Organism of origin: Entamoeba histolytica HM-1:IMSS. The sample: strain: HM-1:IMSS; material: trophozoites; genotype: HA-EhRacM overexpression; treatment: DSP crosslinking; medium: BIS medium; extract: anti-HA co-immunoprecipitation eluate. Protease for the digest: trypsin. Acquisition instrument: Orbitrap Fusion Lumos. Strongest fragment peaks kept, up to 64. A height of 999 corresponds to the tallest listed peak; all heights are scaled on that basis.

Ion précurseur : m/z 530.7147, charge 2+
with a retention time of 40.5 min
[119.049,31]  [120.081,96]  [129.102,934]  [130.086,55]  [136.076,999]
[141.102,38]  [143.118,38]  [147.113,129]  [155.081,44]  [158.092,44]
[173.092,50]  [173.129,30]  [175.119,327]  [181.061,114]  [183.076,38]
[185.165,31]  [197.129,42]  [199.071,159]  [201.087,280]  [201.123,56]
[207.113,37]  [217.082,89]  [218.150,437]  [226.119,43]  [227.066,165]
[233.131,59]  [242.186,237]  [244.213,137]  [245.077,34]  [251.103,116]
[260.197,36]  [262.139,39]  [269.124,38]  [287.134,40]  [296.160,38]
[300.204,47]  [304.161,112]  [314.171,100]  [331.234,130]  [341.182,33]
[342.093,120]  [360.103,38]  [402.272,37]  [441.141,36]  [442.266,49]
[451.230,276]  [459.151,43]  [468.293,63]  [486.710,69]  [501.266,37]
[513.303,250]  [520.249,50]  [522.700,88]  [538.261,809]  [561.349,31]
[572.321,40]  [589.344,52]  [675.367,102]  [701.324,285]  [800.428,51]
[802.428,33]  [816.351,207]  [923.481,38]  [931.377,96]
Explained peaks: 175.119 y1 +R; 304.161 y2 +E; 451.230 y3 +F; 538.261 y4 +S; 701.324 y5 +Y; 816.351 y6 +D; 931.377 y7 +D; 245.077 b2 +ED; 360.103 b3 +D; 158.092 y1-NH3; 287.134 y2-NH3; 520.249 y4-H2O; 227.066 b2-H2O; 342.093 b3-H2O; 217.082 a2; 251.103 int(YS); 120.081 imm(F); 136.076 imm(Y)
Peptide matches:
1) EDDYSFER (99%)
Molecular formula: C45H61N11O19
Error: +0.3 ppm
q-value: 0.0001
Precursor neutral mass: 1059.415 Da
Residues whose order the peaks leave open: none